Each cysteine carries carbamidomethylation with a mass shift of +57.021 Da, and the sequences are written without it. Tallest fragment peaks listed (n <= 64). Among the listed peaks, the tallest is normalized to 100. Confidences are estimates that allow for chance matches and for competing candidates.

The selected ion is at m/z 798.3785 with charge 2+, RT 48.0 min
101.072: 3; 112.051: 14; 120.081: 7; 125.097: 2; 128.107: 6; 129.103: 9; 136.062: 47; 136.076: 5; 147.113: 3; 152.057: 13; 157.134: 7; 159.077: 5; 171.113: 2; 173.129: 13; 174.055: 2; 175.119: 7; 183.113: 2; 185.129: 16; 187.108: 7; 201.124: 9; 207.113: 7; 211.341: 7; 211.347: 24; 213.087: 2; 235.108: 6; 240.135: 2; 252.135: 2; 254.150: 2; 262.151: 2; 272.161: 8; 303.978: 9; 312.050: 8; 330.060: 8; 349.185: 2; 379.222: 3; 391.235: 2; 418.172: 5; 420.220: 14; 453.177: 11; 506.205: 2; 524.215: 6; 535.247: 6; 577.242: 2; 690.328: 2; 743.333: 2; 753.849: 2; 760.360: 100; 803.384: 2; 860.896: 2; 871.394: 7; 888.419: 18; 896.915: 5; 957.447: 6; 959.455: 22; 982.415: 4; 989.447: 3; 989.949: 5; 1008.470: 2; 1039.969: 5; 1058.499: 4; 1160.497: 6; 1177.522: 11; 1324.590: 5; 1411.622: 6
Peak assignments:
| m/z | ion |
|---|---|
| 175.12 | y_1 +R |
| 262.15 | y_2 +S |
| 349.19 | y_3 +S |
| 420.22 | y_4 +A |
| 535.25 | y_5 +D |
| 760.36 | y_7 +PQ |
| 888.42 | y_8 +Q |
| 959.46 | y_9 +A |
| 1177.52 | y_10 +W[Dioxidation] |
| 1324.59 | y_11 +F |
| 1411.62 | y_12 +S |
| 185.13 | b_2 +LA |
| 272.16 | b_3 +S |
| 743.33 | y_7-NH3 |
| 871.39 | y_8-NH3 |
| 1160.50 | y_10-NH3 |
| 254.15 | b_3-H2O |
| 690.33 | b_6-H2O |
| 157.13 | a_2 |
| 159.08 | int. AS |
| 207.11 | int. SF-CO |
| 235.11 | int. SF |
| 418.17 | int. W[Dioxidation]AQ |
| 453.18 | int. SFW[Dioxidation] |
| 524.22 | int. ASFW[Dioxidation] |
| 101.07 | immonium Q |
| 120.08 | immonium F |
Peptide matches:
#1 LASFW[Dioxidation]AQPQDASSR | strong, 90%
Modified residues: dioxidation on W5; Theoretical neutral mass: 1594.7376 Da; Error: +3.0 ppm; Backbone bonds with an ion: 11 of 13; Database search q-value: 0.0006; Protein's organism: Mus musculus

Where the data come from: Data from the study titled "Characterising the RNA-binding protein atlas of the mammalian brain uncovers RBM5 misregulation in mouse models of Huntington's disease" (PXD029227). The sample was taken from Mus musculus. Recorded for this sample: material: brain hemisphere dissociated cells; genotype: wild type (R6/2 littermate); treatment: UV cross-linked (254 nm); extract: oligo(dT) pull-down of RNA-bound peptides; method: Q Exactive HF, C18 nanoLC, DDA. Cleavage enzyme: trypsin. The experiment used HCD for fragmentation.